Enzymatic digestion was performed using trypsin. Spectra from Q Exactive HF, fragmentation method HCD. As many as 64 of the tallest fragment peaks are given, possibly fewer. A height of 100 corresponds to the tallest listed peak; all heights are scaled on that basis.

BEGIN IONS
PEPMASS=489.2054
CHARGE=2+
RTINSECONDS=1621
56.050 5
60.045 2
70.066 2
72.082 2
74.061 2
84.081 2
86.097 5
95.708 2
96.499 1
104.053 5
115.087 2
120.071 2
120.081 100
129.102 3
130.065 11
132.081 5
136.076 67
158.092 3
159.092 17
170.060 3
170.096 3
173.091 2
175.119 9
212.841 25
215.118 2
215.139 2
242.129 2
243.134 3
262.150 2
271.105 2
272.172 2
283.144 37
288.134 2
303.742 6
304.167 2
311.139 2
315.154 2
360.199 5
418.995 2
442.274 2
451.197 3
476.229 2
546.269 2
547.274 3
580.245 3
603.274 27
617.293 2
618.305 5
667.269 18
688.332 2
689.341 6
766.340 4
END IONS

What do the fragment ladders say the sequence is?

The precursor at m/z 489.2054 with charge 2+ has a neutral mass of 976.396 Da.

Take water plus a proton (19.018) as the start and read the y series from the C-terminus:
y1 175.119: +156.101 = R
y2 304.167: +129.048 = E
y3 451.197: +147.030 = M(+15.99)
y4 580.245: +129.048 = E
y5 667.269: +87.024 = S
End of the y ladder to MH+: 310.13 = a gap consistent with F + Y

What the steps support is [310.13]SEM[Oxidation]ER; they leave the rest open.

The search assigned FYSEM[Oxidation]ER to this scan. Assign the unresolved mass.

FY accounts for the 310.13 gap (calc. 310.132).
Total: 976.396 Da calculated, 976.396 Da from the precursor.

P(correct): 0.99
Peak assignments: 120.08 imm(F), 136.08 imm(Y), 283.14 a2, 603.27 y5-CH4SO, 667.27 y5, 175.12 y1, 104.05 imm(M), 766.34 y6-CH4SO, 580.25 y4, 451.20 y3, 158.09 y1-NH3, 311.14 b2, 304.17 y2, 60.05 imm(S)